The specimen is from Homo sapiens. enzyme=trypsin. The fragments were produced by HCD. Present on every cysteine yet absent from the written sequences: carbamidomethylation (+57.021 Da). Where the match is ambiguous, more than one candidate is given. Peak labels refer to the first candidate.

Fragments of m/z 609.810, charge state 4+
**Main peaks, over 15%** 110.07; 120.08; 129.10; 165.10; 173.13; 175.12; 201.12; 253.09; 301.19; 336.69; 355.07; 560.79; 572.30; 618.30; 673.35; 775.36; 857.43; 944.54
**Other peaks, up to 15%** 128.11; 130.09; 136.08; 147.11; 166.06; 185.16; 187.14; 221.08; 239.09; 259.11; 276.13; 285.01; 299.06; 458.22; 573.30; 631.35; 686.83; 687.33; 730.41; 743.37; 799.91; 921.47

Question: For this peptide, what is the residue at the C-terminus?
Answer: Arginine [R].

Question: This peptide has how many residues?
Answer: It has 21 residues.

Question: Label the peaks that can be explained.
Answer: 110.07 -> imm(H); 120.08 -> imm(F); 130.09 -> y3^3+; 173.13 -> a2; 175.12 -> y1; 201.12 -> b2; 253.09 -> DH internal; 336.69 -> y5^2+; 560.79 -> y9^2+; 618.30 -> y10^2+; 686.83 -> y11^2+; 687.33 -> y11^2+ iso1; 743.37 -> y12^2+; 799.91 -> y13^2+; 857.43 -> y14^2+; 921.47 -> y15^2+

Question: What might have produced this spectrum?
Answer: SIAADHKDLIHDVSFDFHGRR (firm)